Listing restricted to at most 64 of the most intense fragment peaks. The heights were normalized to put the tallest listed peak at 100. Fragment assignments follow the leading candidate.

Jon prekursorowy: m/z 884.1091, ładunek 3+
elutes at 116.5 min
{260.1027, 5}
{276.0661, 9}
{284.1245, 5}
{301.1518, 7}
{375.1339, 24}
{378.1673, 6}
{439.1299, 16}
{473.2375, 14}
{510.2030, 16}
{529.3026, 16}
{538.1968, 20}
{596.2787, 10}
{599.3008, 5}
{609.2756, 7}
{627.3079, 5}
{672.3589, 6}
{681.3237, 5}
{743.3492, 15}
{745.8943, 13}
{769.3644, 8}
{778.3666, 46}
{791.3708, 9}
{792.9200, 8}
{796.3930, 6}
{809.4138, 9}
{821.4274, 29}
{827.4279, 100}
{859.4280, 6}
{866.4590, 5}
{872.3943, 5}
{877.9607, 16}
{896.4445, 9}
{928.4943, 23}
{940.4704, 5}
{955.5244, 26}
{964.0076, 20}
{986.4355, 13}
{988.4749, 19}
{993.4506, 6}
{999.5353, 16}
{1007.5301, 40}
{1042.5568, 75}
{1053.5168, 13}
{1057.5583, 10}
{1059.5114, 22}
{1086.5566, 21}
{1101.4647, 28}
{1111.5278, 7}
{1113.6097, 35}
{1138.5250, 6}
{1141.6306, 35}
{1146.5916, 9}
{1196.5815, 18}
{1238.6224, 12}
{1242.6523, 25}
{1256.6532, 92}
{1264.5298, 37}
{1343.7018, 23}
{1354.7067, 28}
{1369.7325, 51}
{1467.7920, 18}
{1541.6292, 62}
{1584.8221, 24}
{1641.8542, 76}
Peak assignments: 529.30: y5 | 827.43: y8 +PSN | 955.52: y9 +K | 1042.56: y10 +S | 1141.63: y11 +V | 1256.65: y12 +D | 1369.73: y13 +I | 1584.82: y15 +SQ | 792.92: y15(2+) | 1641.85: y16 +G | 821.43: y16(2+) | 877.96: y17(2+) +I | 928.49: y18(2+) +T | 964.01: y19(2+) +A | 1007.53: y20(2+) +S | 260.10: b2 +VC(cam) | 375.13: b3 +D | 538.20: b4 +Y | 809.41: y8-H2O | 1238.62: y12-H2O | 510.20: a4 | 276.07: internal C(cam)D | 284.12: internal PDA | 378.17: internal DYV | 439.13: internal C(cam)DY
What it could be:
* VC(cam)DYVSATIGSQIDVSKPSNPDAVK [0.99]
Mods: carbamidomethylation on C2 | Molecular formula: C113H184N30O41S | Monoisotopic mass: 2649.2956 Da | Precursor mass error: +3.7 ppm | Cleavages seen: 16 of 24 | Protein match: Eukaryotic porin protein (BN1205_049600, B9Q0Q9) | Protein's organism: Toxoplasma gondii | Precursor neutral mass: 2649.305 Da

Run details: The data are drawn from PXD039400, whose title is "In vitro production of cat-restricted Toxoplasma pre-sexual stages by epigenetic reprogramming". Species in the dataset: Homo sapiens and Toxoplasma gondii RH. Conditions of this sample: strain: RH AP2XII-1 mAID / AP2XI-2 mAID; material: infected human foreskin fibroblast cells; genotype: AP2XII-1 and AP2XI-2 conditional double knockdown (auxin-inducible degron); treatment: indole-3-acetic acid (AP2 depletion); time: 48 h; medium: DMEM with 10% fetal bovine serum. Digested with trypsin. MS instrument: Q Exactive HF.